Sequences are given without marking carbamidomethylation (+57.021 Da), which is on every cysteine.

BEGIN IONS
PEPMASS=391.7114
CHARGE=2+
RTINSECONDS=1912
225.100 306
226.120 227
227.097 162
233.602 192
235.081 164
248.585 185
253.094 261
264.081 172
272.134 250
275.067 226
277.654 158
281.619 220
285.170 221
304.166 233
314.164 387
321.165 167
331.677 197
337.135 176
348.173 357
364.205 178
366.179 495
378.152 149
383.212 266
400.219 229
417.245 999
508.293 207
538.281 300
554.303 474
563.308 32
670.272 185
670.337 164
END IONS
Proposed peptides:
1) VEHNGVK [0.65]
Fragment annotation:
277.654  y5++
348.173  b3-H2O
366.179  b3
400.219  y4-NH3
417.245  y4
554.303  y5

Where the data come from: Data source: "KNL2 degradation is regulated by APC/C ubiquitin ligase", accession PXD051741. The sample comes from Arabidopsis thaliana. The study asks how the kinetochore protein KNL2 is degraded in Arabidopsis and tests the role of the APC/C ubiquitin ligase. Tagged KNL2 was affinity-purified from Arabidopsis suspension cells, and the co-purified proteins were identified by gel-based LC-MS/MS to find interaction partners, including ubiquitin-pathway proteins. Experimental condition: extract: IgG bead affinity purification, in-gel tryptic digest. The protease here was trypsin. For these measurements the instrument was maXis.